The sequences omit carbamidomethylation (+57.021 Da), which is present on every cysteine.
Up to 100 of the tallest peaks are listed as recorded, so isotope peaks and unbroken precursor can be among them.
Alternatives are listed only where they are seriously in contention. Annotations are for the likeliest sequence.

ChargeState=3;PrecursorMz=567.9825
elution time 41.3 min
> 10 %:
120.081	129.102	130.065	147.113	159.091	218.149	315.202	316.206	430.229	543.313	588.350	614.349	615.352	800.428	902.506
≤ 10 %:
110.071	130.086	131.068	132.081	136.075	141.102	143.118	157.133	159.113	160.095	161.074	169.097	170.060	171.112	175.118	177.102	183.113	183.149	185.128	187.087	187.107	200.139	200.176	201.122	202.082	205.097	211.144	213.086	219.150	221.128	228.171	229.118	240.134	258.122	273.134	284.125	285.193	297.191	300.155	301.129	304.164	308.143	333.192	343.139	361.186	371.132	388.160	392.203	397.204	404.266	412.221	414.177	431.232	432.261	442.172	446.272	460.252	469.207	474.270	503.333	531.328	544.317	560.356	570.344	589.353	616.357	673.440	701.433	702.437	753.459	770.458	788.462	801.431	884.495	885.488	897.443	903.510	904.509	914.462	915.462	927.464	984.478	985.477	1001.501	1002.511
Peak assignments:
  120.081 F immonium
  129.102 y1-H2O
  130.086 y1-NH3
  141.102 int. PA-CO
  143.118 int. GI-CO
  147.113 y1
  157.133 int. AL-CO
  159.091 W immonium
  160.095 W immonium iso1
  169.097 int. PA
  171.112 int. GI
  177.102 int. GF-CO
  185.128 int. AL
  200.139 y2-H2O
  200.176 a2
  201.122 y2-NH3
  202.082 int. SN
  205.097 int. GF
  211.144 b2-NH3
  213.086 int. DP
  218.149 y2
  219.150 y2 iso1
  228.171 b2
  229.118 int. LD
  258.122 int. WA
  273.134 int. NW-CO
  284.125 int. DPA
  285.193 b3
  297.191 y3-H2O
  300.155 int. ALD
  301.129 int. NW
  304.164 int. VGF
  315.202 y3
  316.206 y3 iso1
  361.186 int. GFVG
  388.160 int. SNW
  392.203 y7-NH3^2
  404.266 a4
  412.221 y4-H2O
  430.229 y4
  431.232 y4 iso1
  432.261 b4
  503.333 a5
  531.328 b5
  543.313 y5
  544.317 y5 iso1
  560.356 a6
  570.344 b6-H2O
  588.350 b6
  589.353 b6 iso1
  614.349 y6
  615.352 y6 iso1
  616.357 y6 iso2
  673.440 a7
  701.433 b7
  702.437 b7 iso1
  770.458 b8-H2O
  788.462 b8
  800.428 y7
  801.431 y7 iso1
  884.495 b9-H2O
  885.488 b9-NH3
  897.443 y8-NH3
  902.506 b9
  903.510 b9 iso1
  904.509 b9 iso2
  984.478 y9-NH3
  985.477 y9-NH3 iso1
  1001.501 y9
  1002.511 y9 iso1
Rank 1: KVGFVGISNWALDPAK (prob. 99%)
Molecular formula: C80H124N20O21
Theoretical neutral mass: 1700.9250 Da
Protein match: E3 ubiquitin-protein ligase RNF213 (RNF213, Q63HN8)
Residues: 2878-2893
Species: Homo sapiens
Stretches of unproven order: K1-V2

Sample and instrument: This one is from Homo sapiens. Recorded for this sample: run type: fraction series; strain: MHCC97H; material: cells; health: hepatocellular carcinoma; method: Q Exactive, data-dependent LC-MS/MS. Precursors were fragmented using HCD.